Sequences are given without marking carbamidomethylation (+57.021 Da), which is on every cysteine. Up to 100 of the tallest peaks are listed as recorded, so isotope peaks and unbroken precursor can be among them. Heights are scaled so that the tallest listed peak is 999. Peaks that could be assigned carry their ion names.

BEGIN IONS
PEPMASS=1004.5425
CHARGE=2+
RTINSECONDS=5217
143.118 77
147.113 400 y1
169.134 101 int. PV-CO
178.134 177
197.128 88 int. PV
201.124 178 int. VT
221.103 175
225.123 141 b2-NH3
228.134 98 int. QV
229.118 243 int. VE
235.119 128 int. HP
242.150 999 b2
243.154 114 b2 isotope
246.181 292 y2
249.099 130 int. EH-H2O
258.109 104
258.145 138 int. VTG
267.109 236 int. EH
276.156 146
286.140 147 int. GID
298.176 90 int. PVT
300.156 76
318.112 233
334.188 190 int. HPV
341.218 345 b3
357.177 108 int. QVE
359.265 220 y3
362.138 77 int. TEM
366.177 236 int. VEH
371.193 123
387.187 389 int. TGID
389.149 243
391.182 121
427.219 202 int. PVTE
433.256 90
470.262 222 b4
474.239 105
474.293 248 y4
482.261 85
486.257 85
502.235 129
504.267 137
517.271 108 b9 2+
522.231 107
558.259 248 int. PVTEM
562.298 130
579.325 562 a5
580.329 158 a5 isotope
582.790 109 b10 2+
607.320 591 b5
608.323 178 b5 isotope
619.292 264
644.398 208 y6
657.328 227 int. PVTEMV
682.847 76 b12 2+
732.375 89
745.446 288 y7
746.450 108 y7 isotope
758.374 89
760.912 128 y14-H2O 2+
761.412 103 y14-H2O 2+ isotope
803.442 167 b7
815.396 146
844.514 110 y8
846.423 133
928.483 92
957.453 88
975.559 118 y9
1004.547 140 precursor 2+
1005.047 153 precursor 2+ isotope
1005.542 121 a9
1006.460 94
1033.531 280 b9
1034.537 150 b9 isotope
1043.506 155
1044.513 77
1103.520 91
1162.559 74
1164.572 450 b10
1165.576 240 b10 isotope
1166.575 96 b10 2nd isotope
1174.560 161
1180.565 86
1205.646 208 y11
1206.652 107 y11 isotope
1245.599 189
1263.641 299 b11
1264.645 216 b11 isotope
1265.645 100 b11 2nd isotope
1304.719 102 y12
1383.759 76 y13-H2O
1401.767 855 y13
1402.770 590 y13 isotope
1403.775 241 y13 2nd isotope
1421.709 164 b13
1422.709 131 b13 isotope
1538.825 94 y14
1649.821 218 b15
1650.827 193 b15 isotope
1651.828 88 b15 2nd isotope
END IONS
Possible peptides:
1) IQVEHPVTEMVTGIDLVK (near certain, 99%)
Mods: none
Calculated mass: 2007.0711 Da
Precursor error: -0.3 ppm
Order not shown by the fragments: I1-Q2, T8-E9

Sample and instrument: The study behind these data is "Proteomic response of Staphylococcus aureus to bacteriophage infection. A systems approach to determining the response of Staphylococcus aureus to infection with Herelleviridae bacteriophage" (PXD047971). The material is from Staphylococcus aureus. Cells were lysed with lysostaphin and deoxycholate, reduced with TCEP, alkylated with chloroacetamide, precipitated with chloroform-methanol, digested with trypsin and desalted on C18. Analysis was by nanoLC reversed-phase C18 on a Q Exactive HF-X with nano-ESI. Recorded for this sample: strain: SA191REV (sequence type 239); material: cells; medium: LB. The digestion used trypsin.